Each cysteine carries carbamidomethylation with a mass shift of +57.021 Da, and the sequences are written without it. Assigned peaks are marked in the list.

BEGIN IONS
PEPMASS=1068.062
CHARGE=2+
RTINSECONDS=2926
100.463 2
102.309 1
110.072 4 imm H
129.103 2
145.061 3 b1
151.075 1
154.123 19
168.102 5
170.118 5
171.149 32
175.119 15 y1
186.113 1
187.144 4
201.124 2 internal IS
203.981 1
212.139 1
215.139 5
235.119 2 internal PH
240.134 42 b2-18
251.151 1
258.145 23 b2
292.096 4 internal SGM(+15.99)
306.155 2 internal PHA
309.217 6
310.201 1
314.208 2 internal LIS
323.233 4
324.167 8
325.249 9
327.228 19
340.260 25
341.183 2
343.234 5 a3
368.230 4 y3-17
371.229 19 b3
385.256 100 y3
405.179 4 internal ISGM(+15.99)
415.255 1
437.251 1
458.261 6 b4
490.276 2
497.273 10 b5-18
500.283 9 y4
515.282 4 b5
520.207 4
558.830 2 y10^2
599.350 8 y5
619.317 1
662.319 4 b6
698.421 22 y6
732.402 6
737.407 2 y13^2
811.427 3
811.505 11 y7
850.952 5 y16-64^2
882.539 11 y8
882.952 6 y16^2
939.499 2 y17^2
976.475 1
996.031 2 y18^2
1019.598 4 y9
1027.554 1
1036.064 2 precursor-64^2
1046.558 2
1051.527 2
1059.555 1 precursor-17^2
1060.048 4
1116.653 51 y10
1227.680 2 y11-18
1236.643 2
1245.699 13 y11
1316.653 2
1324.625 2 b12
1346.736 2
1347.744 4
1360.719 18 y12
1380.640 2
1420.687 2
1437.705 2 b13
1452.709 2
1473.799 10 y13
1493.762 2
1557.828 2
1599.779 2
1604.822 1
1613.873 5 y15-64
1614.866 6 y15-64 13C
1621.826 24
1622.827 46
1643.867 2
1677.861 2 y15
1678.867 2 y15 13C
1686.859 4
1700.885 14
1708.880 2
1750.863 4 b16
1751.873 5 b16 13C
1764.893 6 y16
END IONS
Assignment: (+43.01)-TLISGM(+15.99)IDEPHAIVVDPLR
How sure: highly likely
Chemical formula: C93H155N25O30S | Protein match: Prolow-density lipoprotein receptor-related protein 1 (Lrp1, Q91ZX7) | Protein positions: 3995-4013 | Taxon: Mus musculus | Precursor neutral mass: 2134.109 Da | Residues the ladder does not order: P17-L18

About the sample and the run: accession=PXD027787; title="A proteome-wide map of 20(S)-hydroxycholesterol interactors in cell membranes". The analysed material came from Mus musculus. Biotinylated probe pulldowns from NIH3T3 cell lysates; on-bead reduction, alkylation and trypsin digestion; C18 stage-tip desalting; TMT6/TMT10 labelling or label-free; Orbitrap Eclipse with real-time search and Q Exactive HF. Experimental condition: strain: NIH3T3; material: cell lysate; extract: biotinylated 20(S)-hydroxycholesterol probe pulldown. Proteins were digested with trypsin. Fragmentation was carried out by HCD.